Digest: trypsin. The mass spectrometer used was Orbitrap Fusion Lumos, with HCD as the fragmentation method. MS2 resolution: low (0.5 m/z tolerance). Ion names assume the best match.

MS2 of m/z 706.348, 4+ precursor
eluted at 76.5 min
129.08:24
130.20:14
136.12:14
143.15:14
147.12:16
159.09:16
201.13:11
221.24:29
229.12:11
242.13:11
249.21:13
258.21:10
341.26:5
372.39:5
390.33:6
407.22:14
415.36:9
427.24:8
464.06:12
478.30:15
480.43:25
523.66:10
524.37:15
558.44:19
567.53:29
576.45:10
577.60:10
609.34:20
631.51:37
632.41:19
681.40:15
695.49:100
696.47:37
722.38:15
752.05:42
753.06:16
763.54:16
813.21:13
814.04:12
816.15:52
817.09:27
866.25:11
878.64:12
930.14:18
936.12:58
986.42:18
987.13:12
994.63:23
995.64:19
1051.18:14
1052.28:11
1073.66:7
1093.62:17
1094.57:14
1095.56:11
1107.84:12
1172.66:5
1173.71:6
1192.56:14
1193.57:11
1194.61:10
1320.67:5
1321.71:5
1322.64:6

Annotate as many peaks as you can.
147.12 [y1 +K]; 407.22 [y3 +ME]; 478.30 [y4 +A]; 609.34 [y5 +M]; 722.38 [y6 +L]; 1093.62 [y9 +EEL]; 1192.56 [y10 +V]; 1320.67 [y11 +Q]; 480.43 [b8^2]; 567.53 [b10^2 +SS]; 631.51 [b11^2 +Q]; 695.49 [b12^2 +Q]; 464.06 [b12^3]; 752.05 [b13^2 +L]; 816.15 [b14^2 +Q]; 577.60 [b15^3 +V]; 930.14 [b16^2 +E]; 994.63 [b17^2 +E]; 1051.18 [b18^2 +L]; 1107.84 [b19^2 +L]; 258.21 [y2-H2O]; 390.33 [y3-NH3]; 129.08 [a1 or y1-H2O]; 1094.57 [y9 iso1]; 1193.57 [y10 iso1]; 1321.71 [y11 iso1]

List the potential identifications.
RREDSLSDSSQQLQVEELLMAMEK
Confidence: 99%
Not ruled out: nothing close

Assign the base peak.
The ion observed at m/z 695.49 is b12^2. It represents the first 12 residues (RREDSLSDSSQQ), charge 2+.